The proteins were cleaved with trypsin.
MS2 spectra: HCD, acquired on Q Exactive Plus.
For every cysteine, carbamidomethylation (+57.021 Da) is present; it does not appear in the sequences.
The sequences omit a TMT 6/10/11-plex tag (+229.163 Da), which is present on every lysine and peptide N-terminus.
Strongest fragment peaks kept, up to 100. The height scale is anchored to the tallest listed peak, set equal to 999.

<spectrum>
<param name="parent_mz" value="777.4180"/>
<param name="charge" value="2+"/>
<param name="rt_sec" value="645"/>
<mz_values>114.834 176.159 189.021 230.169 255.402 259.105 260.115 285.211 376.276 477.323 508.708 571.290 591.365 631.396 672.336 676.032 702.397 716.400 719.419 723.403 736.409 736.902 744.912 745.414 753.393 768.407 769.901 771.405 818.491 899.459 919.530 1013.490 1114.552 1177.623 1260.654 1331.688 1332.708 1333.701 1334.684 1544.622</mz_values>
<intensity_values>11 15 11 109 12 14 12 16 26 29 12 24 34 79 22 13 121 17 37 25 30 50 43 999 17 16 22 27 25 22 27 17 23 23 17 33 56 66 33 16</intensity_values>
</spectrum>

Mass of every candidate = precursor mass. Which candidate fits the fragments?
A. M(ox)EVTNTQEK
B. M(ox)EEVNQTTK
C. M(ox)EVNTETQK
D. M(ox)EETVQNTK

D, peptide M(ox)EETVQNTK.

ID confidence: 99%
Annotation: 230.169 [tag ion], 376.276 [y1], 477.323 [y2], 571.290 [b3-CH4SO], 591.365 [y3], 672.336 [b4-CH4SO], 702.397 [y4-NH3], 719.419 [y4], 745.414 [prec-CH4SO++], 768.407 [prec-H2O++], 771.405 [b5-CH4SO], 818.491 [y5], 899.459 [b6-CH4SO], 1114.552 [b8-CH4SO], 1177.623 [y8]